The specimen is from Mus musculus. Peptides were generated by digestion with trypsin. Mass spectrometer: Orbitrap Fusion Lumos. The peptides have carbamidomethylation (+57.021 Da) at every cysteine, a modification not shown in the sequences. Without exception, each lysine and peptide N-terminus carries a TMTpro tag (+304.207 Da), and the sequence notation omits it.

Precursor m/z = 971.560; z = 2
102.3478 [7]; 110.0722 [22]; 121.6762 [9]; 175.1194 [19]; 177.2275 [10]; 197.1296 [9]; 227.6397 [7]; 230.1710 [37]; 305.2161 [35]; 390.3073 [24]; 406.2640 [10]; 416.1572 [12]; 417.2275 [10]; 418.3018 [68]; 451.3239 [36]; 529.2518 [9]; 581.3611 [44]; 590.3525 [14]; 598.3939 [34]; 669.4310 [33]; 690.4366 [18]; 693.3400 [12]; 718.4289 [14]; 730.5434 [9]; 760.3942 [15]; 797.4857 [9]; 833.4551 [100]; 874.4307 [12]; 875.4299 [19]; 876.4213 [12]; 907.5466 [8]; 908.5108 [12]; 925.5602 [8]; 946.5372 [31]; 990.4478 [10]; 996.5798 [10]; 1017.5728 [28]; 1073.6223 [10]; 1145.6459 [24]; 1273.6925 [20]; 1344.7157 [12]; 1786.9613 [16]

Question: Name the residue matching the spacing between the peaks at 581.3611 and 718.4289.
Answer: A residue mass of 137.0589, that of histidine (H), matches the observed gap of 137.0678.

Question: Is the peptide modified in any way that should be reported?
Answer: None.

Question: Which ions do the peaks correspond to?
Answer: y1 451.3239, y2 598.3939, y3 669.4310, y4 797.4857, y5 925.5602, y6 996.5798, b1 418.3018, b2 581.3611, b3 718.4289, b4 833.4551, b5 946.5372, b6 1017.5728, b7 1145.6459, b8 1273.6925, b9 1344.7157, y5-NH3 908.5108, a1 390.3073, a3 690.4366, int(YHD) 416.1572, Imm-H 110.0722, intact tag 305.2161

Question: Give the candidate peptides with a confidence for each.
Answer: {"LYHDIAQQAFK": "near certain"}